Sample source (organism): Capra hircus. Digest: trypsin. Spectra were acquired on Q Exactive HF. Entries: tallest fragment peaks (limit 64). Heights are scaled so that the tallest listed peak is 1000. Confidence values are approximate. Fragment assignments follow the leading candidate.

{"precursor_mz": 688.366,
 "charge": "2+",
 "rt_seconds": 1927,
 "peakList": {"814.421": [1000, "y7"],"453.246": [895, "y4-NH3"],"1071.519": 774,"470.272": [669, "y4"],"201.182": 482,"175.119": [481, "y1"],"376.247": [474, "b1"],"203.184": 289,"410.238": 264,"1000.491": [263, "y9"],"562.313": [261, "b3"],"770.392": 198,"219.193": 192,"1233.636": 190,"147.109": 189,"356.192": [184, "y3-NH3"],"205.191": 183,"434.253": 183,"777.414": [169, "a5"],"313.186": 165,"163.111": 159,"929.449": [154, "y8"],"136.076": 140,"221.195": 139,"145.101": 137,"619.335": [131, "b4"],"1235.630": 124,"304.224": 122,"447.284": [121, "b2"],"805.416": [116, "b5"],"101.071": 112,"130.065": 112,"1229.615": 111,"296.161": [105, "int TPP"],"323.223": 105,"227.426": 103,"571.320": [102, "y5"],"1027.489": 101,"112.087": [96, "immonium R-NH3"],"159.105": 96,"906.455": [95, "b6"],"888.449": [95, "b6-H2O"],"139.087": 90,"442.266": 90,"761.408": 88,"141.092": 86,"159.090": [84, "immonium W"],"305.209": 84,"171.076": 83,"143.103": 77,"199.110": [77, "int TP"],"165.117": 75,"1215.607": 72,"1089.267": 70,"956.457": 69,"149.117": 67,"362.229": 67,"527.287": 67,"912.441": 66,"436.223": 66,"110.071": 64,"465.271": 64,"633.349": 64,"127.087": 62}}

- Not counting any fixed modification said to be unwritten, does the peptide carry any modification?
  Yes, it has an iTRAQ 8-plex tag on the N-terminus.

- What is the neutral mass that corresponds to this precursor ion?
  M = (m/z − 1.00728) × 2 = 1374.717 Da.

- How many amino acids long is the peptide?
  Its length is 10 residues.

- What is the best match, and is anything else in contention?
  [iTRAQ8plex]-AADGWTPPTR (very strong, 99%)

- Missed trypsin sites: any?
  Count: 0.

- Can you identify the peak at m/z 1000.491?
  m/z 1000.491 corresponds to y9, i.e. the last 9 residues (ADGWTPPTR), charge 1+.